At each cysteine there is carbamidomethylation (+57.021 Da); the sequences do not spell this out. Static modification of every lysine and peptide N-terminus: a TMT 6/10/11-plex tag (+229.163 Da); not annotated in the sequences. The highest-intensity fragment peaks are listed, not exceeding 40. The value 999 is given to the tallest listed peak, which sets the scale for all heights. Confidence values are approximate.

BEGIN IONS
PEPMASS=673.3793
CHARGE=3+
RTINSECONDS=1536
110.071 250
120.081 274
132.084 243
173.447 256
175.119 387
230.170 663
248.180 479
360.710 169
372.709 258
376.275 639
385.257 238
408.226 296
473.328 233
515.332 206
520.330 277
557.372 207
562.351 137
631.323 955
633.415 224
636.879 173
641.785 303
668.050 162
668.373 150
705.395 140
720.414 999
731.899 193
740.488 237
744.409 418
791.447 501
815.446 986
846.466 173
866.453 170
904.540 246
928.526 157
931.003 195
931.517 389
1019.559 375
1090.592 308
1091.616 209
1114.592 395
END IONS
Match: SAQDIALADLAPTHPIR
Match probability: 99%
Modified residues: only the fixed ones
Molecular formula: C86[13C]4H149N24[15N]O27
Calculated monoisotopic mass: 2017.1159 Da
Precursor error: +0.1 ppm
Explained intensity: 53%
Bond coverage: 10 of 16
Precursor neutral mass: 2017.116 Da
Residues whose order the peaks leave open: S1-D4, P12-H14, P15-I16
Peaks accounted for: immonium H (110.071), y1 (175.119), tag ion (230.170), y6++ (360.710), y3 (385.257), b4 (631.323), y6 (720.414), b5 (744.409), y7 (791.447), b6 (815.446), y8 (904.540), b7 (928.526), y9 (1019.559), y10 (1090.592), b9 (1114.592)

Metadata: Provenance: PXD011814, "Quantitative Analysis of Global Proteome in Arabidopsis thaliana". Source species: Arabidopsis thaliana. Liquid nitrogen grinding, urea lysis, TCA precipitation, trypsin digestion, TMT 6-plex labelling, high pH RP-HPLC into 18 fractions, nanoLC-MS/MS on Q Exactive with EASY-nLC 1000. Recorded for this sample: material: seedling. Peptides were generated by digestion with trypsin. Fragmentation was carried out by HCD, with Q Exactive as the instrument.